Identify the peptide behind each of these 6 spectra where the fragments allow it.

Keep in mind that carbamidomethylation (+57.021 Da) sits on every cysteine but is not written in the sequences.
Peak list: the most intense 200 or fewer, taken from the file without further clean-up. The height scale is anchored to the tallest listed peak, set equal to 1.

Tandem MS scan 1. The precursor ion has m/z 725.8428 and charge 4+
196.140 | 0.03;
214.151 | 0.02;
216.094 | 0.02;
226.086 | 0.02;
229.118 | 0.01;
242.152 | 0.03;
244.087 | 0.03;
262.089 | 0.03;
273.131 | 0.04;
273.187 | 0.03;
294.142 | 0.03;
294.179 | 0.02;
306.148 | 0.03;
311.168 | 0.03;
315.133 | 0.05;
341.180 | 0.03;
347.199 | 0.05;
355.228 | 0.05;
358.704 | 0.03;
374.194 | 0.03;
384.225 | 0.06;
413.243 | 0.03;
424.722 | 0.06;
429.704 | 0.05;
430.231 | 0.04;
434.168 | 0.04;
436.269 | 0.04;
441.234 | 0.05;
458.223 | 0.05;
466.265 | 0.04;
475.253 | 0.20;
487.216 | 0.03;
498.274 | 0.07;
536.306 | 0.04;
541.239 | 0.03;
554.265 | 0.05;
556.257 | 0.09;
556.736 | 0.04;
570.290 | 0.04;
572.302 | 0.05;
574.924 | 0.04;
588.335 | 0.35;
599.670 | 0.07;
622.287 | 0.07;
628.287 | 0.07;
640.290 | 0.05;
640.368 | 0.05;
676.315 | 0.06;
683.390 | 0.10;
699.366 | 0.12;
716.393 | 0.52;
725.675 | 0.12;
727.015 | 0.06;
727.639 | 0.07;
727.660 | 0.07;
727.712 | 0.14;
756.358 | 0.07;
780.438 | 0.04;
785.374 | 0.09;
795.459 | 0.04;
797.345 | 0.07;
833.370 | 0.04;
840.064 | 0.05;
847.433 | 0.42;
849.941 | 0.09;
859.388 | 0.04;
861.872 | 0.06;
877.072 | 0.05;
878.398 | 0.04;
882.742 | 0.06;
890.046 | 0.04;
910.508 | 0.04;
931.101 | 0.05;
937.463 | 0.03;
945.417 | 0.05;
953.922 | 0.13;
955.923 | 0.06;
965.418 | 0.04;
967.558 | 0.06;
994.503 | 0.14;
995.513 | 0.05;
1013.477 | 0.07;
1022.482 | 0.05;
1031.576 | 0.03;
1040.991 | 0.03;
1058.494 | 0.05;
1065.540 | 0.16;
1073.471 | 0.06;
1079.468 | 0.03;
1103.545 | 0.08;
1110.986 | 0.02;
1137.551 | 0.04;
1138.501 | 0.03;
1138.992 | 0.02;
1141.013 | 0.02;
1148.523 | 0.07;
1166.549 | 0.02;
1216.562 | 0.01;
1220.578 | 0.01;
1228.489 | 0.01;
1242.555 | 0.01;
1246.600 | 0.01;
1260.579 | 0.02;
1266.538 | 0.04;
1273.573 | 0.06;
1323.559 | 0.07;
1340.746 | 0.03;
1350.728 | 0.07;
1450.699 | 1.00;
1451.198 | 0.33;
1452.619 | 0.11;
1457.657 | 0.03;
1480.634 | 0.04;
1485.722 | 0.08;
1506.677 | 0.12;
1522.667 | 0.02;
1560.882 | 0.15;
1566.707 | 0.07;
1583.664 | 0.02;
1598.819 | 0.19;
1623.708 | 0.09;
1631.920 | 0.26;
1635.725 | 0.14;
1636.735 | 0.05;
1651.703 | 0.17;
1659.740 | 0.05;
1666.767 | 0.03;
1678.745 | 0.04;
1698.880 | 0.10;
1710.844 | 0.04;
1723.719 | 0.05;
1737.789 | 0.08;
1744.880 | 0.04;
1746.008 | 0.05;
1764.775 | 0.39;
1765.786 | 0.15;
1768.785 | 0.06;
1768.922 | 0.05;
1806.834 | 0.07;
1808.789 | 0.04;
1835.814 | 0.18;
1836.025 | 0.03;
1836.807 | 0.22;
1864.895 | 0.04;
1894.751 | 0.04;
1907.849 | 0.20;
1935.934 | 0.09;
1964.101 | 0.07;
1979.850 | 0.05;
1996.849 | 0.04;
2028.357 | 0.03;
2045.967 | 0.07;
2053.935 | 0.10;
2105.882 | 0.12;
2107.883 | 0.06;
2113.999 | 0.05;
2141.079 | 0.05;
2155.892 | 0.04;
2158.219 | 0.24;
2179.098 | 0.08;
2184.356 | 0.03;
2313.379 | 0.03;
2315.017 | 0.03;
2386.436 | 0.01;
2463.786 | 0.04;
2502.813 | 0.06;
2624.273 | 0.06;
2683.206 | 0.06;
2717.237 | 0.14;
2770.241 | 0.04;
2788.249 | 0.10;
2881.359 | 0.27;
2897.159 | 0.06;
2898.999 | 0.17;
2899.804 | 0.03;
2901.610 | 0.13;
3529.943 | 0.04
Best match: IAAQLQGIEADMLDQEAAFMQIQEAK plus a calcium ion in place of two protons (+37.947 Da), site not determined (confidence 90%)
Marked peaks:
* 716.39 = y6
* 847.43 = y7
* 1764.78 = b16
* 588.34 = y5
* 1836.81 = b17+i
* 475.25 = y4
* 1835.81 = b17
* 1065.54 = y9
* 1765.79 = b16+i
* 1635.73 = b15
* 994.50 = y8
* 699.37 = y6-NH3
* 2105.88 = y18
* 2053.94 = b19
* 1148.52 = b11
* 2683.21 = b24
* 384.23 = b4
* 995.51 = y8+i
* 458.22 = y4-NH3
* 1636.74 = b15+i
* 2770.24 = y25-NH3
* 1138.50 = y20(2+)
* 358.70 = y6(2+)

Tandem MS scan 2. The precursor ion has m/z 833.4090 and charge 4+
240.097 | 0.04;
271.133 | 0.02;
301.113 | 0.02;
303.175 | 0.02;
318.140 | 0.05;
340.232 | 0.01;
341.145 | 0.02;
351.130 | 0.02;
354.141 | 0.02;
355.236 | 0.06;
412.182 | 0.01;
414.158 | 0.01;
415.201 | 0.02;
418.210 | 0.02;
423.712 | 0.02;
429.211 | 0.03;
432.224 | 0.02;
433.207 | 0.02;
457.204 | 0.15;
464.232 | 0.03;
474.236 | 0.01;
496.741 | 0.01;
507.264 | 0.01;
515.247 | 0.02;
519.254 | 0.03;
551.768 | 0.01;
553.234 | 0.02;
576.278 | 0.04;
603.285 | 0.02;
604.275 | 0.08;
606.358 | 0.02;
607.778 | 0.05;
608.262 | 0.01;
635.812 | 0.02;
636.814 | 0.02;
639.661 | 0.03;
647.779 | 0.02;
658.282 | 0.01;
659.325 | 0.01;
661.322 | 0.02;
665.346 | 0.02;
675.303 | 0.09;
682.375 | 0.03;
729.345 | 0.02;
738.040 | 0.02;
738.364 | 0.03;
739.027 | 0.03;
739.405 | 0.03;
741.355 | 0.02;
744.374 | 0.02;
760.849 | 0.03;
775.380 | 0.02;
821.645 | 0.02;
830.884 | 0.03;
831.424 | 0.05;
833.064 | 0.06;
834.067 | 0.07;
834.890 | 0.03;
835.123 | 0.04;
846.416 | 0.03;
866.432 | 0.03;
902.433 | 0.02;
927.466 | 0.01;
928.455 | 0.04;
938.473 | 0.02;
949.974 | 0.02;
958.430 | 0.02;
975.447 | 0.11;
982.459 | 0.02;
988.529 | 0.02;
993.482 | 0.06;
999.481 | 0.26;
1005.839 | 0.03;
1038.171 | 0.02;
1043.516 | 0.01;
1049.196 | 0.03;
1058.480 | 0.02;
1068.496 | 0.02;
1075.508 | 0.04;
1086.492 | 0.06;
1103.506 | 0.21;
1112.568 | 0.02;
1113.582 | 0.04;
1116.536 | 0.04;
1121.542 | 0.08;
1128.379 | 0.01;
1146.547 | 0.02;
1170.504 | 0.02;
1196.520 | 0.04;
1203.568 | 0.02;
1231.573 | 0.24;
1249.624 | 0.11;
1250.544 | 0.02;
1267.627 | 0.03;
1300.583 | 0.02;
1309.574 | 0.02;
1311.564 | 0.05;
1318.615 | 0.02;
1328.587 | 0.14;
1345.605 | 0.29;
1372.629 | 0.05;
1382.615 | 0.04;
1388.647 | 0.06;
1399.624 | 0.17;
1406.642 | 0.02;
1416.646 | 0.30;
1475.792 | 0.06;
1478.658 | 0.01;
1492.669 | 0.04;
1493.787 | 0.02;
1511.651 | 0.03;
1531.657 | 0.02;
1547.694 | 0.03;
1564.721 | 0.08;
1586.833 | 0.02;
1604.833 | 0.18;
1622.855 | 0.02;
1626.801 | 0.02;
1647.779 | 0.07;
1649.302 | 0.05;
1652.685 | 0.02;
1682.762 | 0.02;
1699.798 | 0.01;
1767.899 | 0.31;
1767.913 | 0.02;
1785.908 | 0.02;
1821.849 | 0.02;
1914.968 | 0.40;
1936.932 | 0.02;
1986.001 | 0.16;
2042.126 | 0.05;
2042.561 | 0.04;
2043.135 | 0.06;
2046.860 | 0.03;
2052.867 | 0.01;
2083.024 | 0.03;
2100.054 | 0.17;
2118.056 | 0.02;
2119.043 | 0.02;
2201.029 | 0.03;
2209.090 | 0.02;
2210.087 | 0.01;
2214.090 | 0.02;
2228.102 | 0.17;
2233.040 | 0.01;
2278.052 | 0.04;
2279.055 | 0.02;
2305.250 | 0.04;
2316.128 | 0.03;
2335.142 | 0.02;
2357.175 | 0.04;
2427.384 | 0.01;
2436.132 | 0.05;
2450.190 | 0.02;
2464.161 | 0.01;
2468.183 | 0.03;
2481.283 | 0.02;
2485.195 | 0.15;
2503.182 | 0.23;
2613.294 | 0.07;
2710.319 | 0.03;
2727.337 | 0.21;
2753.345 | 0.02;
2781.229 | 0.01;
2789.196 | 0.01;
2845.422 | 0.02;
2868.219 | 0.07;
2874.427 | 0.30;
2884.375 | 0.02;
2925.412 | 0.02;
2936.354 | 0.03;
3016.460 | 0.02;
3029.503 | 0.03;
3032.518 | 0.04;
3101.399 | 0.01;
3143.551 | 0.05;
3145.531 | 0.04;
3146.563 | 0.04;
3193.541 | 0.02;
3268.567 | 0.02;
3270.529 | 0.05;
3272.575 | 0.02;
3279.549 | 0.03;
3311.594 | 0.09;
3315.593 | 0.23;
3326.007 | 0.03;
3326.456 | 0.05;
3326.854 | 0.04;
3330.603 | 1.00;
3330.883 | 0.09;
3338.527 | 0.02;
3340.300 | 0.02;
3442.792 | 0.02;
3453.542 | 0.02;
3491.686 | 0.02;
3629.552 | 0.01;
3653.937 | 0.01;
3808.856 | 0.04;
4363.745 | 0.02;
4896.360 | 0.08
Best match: ADNK(+27.99)FNKEQQNAFYEILHLPNLNEEQR (confidence 50%); alternatively ADNKFNK(+27.99)EQQNAFYEILHLPNLNEEQR (confidence 40%)
Marked peaks, assuming the first:
* 3330.60 = parent
* 1914.97 = y15
* 1767.90 = y14
* 1416.65 = b12
* 2874.43 = y23
* 1345.61 = b11
* 999.48 = y8
* 1231.57 = b10
* 1103.51 = b9
* 2727.34 = y22
* 1604.83 = y13
* 2100.05 = y17
* 1399.62 = b12-NH3
* 2228.10 = y18
* 1986.00 = y16
* 2485.20 = y20
* 457.20 = b4
* 1328.59 = b11-NH3
* 975.45 = b8
* 1249.62 = y10
* 675.30 = y5
* 604.28 = b5
* 2613.29 = y21
* 1475.79 = y12
* 1388.65 = a12
* 1086.49 = b9-NH3
* 607.78 = b10-NH3(2+)
* 576.28 = a5
* 1075.51 = a9
* 2710.32 = y22-NH3
* 846.42 = b7
* 2083.02 = y17-NH3
* 2201.03 = b18-H2O
* 2468.18 = y20-NH3
* 429.21 = a4
* 519.25 = int(FNKE)
* 1203.57 = a10
* 423.71 = b7(2+)
* 958.43 = b8-NH3
* 1586.83 = y13-H2O
* 1112.57 = y9
* 432.22 = y3
* 418.21 = int(NK(+27.99)F)
* 301.11 = b3
* 303.18 = y2
* 2753.35 = b23-NH3
* 902.43 = y7
* 982.46 = y8-NH3
* 658.28 = y5-NH3

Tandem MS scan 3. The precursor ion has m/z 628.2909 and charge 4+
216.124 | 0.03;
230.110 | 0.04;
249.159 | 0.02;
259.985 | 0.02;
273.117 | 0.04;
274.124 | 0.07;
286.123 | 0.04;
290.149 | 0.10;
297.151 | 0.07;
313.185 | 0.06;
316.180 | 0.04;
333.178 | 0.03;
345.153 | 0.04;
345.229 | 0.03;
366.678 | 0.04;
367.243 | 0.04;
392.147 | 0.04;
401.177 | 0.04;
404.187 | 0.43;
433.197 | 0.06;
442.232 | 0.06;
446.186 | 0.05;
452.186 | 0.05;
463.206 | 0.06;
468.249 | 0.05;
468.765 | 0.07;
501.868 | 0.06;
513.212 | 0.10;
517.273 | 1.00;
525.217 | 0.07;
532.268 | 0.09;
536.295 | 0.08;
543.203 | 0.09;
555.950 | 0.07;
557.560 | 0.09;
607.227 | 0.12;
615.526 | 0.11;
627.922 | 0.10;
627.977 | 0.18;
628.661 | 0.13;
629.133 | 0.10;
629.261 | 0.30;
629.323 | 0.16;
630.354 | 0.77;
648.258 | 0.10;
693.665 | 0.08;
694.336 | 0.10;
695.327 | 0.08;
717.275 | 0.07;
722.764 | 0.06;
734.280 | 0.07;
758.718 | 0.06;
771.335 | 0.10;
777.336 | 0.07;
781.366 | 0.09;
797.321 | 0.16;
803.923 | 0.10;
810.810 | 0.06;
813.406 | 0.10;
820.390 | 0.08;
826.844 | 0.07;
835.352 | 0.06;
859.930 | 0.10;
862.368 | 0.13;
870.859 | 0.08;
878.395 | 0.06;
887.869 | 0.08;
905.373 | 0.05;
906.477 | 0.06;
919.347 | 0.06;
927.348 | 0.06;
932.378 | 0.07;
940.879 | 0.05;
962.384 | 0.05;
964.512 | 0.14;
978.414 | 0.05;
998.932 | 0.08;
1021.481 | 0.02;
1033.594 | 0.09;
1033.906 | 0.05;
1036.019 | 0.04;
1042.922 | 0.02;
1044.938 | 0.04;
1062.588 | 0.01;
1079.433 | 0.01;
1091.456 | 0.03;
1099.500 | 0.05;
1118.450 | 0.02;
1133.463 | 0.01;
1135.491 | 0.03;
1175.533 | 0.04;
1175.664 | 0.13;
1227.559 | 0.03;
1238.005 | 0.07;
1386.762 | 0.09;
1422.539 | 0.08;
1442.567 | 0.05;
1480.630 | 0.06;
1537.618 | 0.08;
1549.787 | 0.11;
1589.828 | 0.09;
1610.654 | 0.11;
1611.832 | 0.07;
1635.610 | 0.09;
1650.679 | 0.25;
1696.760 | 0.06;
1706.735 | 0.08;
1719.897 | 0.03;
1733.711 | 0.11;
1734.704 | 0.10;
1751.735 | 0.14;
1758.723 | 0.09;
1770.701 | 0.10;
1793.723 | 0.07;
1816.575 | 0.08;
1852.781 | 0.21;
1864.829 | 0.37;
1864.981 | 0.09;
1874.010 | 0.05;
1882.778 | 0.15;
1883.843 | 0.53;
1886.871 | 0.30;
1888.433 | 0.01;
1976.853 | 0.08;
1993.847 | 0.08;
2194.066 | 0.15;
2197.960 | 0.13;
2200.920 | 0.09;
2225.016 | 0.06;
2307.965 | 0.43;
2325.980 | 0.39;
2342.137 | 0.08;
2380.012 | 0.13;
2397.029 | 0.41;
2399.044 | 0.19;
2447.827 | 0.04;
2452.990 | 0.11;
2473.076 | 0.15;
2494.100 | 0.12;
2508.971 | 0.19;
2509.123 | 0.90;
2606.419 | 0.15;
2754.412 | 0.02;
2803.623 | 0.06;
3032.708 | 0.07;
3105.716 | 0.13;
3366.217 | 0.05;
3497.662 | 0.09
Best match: IAQLEEELEEEQGNTELINDR, carrying a potassium ion in place of a proton (+37.956 Da) at an undetermined site (confidence 90%)
Marked peaks:
* 517.27 = y4
* 630.35 = y5
* 2307.97 = y19-H2O
* 404.19 = y3
* 2397.03 = y20
* 2325.98 = y19
* 1650.68 = b14
* 1751.74 = b15
* 2380.01 = y20-NH3
* 2197.96 = y18
* 1733.71 = b15-H2O
* 1734.70 = b15-H2O+i
* 813.41 = b7
* 290.15 = y2
* 1976.85 = b17-NH3
* 1993.85 = b17
* 313.19 = b3
* 905.37 = y15-NH3(2+)
* 1033.91 = y17-H2O(2+)
* 978.41 = y16(2+)
* 273.12 = y2-NH3
* 401.18 = int(QGNT)
* 1042.92 = y17(2+)

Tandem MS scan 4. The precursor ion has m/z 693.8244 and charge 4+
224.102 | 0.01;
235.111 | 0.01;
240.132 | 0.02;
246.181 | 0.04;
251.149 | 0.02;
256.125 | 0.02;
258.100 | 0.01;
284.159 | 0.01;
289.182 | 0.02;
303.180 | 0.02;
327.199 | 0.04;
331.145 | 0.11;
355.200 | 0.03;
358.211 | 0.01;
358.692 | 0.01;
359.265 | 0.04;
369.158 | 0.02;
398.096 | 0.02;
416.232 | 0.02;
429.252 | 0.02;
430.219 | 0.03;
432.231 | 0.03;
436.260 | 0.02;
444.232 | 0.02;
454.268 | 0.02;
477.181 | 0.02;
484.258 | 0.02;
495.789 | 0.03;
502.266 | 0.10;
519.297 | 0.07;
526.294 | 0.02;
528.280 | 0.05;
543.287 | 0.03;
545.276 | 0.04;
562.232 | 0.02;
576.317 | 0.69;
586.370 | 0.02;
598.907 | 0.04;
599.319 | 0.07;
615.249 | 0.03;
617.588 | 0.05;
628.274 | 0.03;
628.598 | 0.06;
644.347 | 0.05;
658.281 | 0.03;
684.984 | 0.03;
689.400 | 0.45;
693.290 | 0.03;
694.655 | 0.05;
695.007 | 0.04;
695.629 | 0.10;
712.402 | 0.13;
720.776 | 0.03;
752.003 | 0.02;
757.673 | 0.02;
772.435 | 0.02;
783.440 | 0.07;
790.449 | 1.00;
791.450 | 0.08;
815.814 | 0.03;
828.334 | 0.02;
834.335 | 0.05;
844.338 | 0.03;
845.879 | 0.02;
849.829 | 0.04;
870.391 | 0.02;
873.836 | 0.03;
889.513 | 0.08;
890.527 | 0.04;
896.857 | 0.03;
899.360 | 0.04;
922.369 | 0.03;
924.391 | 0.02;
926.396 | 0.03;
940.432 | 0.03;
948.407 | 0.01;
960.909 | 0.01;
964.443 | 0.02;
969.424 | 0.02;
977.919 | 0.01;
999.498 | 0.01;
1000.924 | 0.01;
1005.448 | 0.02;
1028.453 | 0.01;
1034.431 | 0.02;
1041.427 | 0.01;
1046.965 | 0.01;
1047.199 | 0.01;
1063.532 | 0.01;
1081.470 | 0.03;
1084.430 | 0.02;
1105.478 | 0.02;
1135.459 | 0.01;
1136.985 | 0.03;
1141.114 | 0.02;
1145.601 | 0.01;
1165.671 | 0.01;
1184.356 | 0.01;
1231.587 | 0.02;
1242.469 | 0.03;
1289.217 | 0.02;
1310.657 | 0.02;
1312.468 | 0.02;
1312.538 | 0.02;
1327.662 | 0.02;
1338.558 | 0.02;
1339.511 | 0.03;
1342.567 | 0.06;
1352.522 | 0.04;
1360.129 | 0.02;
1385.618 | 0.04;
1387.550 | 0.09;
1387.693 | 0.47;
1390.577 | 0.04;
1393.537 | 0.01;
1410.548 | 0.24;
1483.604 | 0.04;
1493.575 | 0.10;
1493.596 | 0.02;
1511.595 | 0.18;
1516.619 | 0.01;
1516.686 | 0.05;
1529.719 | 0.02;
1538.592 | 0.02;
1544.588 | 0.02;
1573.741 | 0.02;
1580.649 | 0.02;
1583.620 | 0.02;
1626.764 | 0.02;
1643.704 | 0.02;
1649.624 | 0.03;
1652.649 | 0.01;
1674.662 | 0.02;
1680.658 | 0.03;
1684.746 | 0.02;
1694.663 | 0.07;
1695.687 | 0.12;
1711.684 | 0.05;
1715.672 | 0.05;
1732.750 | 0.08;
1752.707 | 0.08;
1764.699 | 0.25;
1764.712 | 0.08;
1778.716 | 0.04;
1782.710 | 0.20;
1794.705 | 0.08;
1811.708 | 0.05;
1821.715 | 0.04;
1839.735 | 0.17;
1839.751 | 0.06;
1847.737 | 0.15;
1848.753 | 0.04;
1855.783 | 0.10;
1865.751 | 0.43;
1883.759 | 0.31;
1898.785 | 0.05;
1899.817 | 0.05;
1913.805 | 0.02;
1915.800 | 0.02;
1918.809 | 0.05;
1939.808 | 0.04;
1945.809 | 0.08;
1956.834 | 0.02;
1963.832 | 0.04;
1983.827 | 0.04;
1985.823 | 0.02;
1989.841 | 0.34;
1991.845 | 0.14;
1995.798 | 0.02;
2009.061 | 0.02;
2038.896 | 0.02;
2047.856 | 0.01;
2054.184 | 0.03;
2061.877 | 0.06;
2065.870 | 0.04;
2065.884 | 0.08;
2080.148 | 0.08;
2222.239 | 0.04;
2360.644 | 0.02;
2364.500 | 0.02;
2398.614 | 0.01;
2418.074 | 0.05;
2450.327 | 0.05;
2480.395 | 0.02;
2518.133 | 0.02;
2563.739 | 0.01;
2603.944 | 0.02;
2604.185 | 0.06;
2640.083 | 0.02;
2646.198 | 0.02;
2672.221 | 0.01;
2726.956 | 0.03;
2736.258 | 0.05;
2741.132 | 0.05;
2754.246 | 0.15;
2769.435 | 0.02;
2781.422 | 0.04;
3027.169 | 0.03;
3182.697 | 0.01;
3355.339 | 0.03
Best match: APSVFPLAPCCGDTPSSTVTLGCLVK plus a calcium ion in place of two protons (+37.947 Da), site not determined (confidence 90%)
Marked peaks:
* 790.45 = y7
* 576.32 = y5
* 689.40 = y6
* 1865.75 = b18-H2O
* 1989.84 = y18
* 1883.76 = b18
* 1764.70 = b17-H2O
* 1410.55 = b13
* 1782.71 = b17
* 1511.60 = b14
* 712.40 = b7
* 1695.69 = b16
* 331.15 = int(LGC)
* 1493.58 = b14-H2O
* 502.27 = b5
* 1732.75 = y16
* 889.51 = y8
* 791.45 = y7+i
* 519.30 = y4
* 599.32 = b6
* 783.44 = b8
* 2604.19 = y24
* 2418.07 = y22
* 528.28 = int(PSVFP)
* 1483.60 = a14
* 2065.87 = b20-H2O
* 246.18 = y2
* 359.27 = y3
* 495.79 = y9(2+)
* 355.20 = b4
* 436.26 = y8-H2O(2+)
* 429.25 = int(FPLA)
* 772.44 = y7-H2O
* 484.26 = b5-H2O
* 358.21 = int(FPL)
* 284.16 = int(PSV)

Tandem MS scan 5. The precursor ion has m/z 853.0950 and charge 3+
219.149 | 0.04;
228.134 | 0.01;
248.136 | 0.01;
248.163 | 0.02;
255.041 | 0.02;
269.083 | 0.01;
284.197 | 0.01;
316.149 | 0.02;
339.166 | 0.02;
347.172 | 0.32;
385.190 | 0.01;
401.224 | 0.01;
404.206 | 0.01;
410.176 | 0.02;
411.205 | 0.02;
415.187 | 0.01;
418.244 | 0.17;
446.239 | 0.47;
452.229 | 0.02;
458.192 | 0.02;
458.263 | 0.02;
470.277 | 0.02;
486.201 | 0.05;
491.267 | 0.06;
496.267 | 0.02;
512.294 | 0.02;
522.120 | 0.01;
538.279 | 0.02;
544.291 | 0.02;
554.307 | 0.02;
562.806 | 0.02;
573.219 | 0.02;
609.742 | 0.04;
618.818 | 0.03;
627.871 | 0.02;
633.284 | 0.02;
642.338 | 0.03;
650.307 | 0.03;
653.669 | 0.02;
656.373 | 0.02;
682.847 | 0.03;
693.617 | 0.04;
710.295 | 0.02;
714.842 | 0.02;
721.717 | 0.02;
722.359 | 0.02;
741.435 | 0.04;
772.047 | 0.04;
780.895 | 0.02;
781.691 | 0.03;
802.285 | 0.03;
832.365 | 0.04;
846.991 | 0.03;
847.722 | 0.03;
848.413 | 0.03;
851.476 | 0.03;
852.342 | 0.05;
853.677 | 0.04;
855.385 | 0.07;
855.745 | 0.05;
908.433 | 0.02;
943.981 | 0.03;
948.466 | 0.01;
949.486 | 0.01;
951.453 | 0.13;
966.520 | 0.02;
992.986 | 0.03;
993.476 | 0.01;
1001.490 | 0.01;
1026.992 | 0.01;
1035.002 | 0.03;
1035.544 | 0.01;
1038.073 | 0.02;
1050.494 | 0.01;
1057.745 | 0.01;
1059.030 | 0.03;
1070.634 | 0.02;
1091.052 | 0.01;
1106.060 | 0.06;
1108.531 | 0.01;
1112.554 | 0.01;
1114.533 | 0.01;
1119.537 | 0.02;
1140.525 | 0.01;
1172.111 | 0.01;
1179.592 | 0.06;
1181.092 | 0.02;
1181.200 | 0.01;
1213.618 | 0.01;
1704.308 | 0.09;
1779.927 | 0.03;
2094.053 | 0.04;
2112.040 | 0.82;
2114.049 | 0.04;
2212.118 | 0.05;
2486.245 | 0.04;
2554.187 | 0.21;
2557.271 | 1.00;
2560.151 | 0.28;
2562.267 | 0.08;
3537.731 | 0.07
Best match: AQFVPLPVSVSVEFAVAATDCIAK with a calcium ion in place of two protons (+37.947 Da) (unlocalised) (confidence 40%)
Marked peaks:
* 2557.27 = parent
* 2112.04 = y20
* 446.24 = b4
* 347.17 = b3
* 418.24 = a4
* 951.45 = y18(2+)
* 491.27 = y4
* 1106.06 = y21(2+)
* 1179.59 = y22(2+)
* 2486.25 = y23
* 2094.05 = y20-H2O
* 1779.93 = b17
* 656.37 = b6
* 1001.49 = y10-H2O
* 948.47 = y9

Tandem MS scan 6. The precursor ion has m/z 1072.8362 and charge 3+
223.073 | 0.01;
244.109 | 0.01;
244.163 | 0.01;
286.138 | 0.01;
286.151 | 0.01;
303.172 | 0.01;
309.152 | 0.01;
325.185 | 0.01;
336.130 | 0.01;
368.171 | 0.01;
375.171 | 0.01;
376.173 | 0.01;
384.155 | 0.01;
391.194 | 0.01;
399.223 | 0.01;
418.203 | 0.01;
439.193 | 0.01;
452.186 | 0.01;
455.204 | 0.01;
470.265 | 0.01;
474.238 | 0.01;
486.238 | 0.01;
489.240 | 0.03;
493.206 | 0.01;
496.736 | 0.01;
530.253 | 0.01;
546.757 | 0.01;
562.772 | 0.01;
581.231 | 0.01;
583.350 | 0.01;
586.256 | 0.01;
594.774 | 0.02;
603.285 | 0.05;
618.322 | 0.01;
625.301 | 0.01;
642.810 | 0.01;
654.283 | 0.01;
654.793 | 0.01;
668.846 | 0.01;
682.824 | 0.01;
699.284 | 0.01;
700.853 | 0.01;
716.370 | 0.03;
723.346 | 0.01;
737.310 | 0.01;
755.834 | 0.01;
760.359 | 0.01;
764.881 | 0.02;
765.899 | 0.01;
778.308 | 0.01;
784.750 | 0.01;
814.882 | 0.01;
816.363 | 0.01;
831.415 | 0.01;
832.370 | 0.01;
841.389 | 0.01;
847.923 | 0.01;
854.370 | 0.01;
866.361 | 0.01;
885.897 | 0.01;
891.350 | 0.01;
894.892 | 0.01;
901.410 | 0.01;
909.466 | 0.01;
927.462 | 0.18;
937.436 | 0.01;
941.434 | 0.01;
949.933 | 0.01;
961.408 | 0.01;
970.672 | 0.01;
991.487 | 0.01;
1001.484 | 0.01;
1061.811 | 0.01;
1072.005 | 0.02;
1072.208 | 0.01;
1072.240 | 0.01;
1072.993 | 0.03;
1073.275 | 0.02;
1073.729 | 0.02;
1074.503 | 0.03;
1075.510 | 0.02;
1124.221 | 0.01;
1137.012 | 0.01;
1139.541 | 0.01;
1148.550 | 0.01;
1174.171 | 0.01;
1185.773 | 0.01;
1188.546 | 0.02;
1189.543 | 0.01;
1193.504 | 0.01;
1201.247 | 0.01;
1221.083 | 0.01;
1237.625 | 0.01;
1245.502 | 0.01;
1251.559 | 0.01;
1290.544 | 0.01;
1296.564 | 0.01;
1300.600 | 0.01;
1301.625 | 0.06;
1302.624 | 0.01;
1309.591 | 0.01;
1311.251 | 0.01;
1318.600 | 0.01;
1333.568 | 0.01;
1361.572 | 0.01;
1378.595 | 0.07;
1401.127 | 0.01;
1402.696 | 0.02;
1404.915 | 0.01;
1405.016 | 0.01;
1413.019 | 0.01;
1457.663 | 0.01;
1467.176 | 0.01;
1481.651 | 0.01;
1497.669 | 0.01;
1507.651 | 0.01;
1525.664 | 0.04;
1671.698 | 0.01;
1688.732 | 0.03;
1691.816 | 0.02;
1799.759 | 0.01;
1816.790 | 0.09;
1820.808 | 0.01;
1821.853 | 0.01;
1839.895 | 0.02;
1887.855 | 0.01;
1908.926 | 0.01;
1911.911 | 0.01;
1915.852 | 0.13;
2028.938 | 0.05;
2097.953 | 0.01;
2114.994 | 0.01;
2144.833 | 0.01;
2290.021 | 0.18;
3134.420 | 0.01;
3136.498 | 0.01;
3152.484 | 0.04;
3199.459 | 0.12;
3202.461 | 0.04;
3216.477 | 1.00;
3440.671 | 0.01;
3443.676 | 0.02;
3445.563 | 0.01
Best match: (+42.01)-M(+15.99)LGSSVKSVQPEVELSSGGGDEGADEPRGAGR (confidence 30%)
Marked peaks:
* 3216.48 = parent
* 1915.85 = y20
* 1816.79 = y19
* 1301.63 = b12
* 303.17 = y3
* 700.85 = b13(2+)
* 1799.76 = y19-NH3
* 642.81 = b12-NH3(2+)
* 474.24 = b9(2+)
* 1302.62 = b12+i
* 949.93 = y20-NH3(2+)
* 1237.63 = b12-CH4SO
* 286.15 = y3-NH3
* 1457.66 = b29(2+)

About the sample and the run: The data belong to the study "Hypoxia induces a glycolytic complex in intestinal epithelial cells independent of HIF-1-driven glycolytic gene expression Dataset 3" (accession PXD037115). Sample organism: Homo sapiens. The protease used was trypsin. What were the spectra measured on? Q Exactive. Processing: isotope clusters collapsed and converted to charge 1; other peaks left as measured.